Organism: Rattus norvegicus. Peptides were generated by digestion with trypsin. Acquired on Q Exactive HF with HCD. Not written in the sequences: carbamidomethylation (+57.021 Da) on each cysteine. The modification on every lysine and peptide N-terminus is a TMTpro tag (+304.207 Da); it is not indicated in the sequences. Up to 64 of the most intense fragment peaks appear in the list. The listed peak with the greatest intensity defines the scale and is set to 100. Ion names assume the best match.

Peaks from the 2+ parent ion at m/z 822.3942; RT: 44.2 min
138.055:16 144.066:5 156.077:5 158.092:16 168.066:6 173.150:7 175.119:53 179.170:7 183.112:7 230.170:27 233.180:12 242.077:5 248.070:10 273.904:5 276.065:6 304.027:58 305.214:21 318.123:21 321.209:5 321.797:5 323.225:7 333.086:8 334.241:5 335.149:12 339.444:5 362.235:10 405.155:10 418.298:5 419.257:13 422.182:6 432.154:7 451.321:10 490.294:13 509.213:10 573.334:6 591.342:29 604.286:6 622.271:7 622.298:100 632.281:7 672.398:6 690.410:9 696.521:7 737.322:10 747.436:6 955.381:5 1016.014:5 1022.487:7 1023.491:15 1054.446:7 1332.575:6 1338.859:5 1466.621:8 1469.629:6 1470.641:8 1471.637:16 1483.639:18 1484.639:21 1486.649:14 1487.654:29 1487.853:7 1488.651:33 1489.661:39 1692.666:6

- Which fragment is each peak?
  175.12 = y1+ +R | 335.15 = y2+ +C | 422.18 = y3+ +S | 509.21 = y4+ +S | 622.30 = y5+ +L | 737.32 = y6+ +D | 362.24 = b1+ +G | 419.26 = b2+ +G | 490.29 = b3+ +A | 591.34 = b4+ +T | 690.41 = b5+ +V | 747.44 = b6+ +G | 1022.49 = b8+ +CD | 158.09 = y1-NH3+ | 318.12 = y2-NH3+ | 405.16 = y3-NH3+ | 604.29 = y5-H2O+ | 573.33 = b4-H2O+ | 672.40 = b5-H2O+ | 334.24 = a1+ | 333.09 = internal GCD | 432.15 = internal VGCD | 305.21 = tag ion

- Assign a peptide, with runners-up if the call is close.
  GGATVGCDLSSCR
How sure: firm

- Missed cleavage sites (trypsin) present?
  Count: 0.

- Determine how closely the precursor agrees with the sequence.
  From the calculated m/z, 822.3937, an error of +0.6 ppm follows.